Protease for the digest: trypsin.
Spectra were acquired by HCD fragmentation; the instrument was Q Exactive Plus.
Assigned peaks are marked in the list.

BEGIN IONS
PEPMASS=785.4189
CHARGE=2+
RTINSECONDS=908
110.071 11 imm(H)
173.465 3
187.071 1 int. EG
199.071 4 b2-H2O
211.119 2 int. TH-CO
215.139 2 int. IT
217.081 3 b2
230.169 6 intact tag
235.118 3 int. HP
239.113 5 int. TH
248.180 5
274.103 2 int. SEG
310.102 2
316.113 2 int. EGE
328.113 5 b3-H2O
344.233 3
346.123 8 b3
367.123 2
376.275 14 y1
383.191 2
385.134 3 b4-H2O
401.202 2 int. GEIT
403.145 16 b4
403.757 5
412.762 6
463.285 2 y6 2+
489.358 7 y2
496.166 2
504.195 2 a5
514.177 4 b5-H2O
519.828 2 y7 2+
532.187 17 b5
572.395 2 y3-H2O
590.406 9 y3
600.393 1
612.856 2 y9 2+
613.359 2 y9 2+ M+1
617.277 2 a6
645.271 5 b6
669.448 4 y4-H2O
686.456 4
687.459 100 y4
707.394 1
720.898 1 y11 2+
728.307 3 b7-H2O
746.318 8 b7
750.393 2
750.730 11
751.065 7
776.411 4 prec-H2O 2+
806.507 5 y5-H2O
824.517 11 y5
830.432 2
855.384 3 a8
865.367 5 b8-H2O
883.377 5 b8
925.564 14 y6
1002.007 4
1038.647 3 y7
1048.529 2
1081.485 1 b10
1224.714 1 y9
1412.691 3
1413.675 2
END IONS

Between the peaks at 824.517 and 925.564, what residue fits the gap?
A residue mass of 101.048, that of threonine (T), matches the observed gap of 101.047.

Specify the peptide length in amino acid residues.
12 residues long.

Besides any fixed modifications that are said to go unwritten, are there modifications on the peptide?
Yes. Reportable: acetylation on the N-terminus and a TMT 6/10/11-plex tag on K12.

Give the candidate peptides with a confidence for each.
(ac)-SSEGEITHPTIK(tmt) (very high)

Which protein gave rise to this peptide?
Spermidine synthase-like protein (CTHT_0062570, G0SE62, Chaetomium thermophilum), residues 2 to 13.

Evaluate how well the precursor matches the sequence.
The mass error is -1.0 ppm, as the calculated m/z is 785.4197.